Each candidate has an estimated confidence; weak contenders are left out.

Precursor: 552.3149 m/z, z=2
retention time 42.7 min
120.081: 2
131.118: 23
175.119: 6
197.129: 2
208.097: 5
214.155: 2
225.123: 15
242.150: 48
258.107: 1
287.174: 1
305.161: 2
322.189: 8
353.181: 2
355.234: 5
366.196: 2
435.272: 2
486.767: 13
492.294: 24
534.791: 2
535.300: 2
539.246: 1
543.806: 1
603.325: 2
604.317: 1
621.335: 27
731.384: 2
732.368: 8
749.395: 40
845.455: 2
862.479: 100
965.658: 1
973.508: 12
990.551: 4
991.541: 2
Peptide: LQLQQ(deam)GLFR
Confidence in the match: 99%
Mods: deamidation on Q5 | Precursor error: +1.6 ppm | Intensity explained: 82% | Protein: Gigaxonin (GAN, Q9H2C0) | Neutral mass: 1102.615 Da
Fragment ions:
120.081: 2 "F immonium"
131.118: 23 "n/a"
175.119: 6 "y1"
197.129: 2 "n/a"
208.097: 5 "n/a"
214.155: 2 "a2"
225.123: 15 "b2-NH3"
242.150: 48 "b2"
258.107: 1 "int(QQ(deam))"
287.174: 1 "n/a"
305.161: 2 "y2-NH3"
322.189: 8 "y2"
353.181: 2 "n/a"
355.234: 5 "b3"
366.196: 2 "n/a"
435.272: 2 "y3"
486.767: 13 "n/a"
492.294: 24 "y4"
534.791: 2 "n/a"
535.300: 2 "n/a"
539.246: 1 "n/a"
543.806: 1 "parent-NH3(2+)"
603.325: 2 "n/a"
604.317: 1 "n/a"
621.335: 27 "y5"
731.384: 2 "n/a"
732.368: 8 "y6-NH3"
749.395: 40 "y6"
845.455: 2 "y7-NH3"
862.479: 100 "y7"
965.658: 1 "n/a"
973.508: 12 "y8-NH3"
990.551: 4 "n/a"
991.541: 2 "n/a"

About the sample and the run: organism=Homo sapiens. Proteolysis was carried out with trypsin. Fragmentation was done with HCD.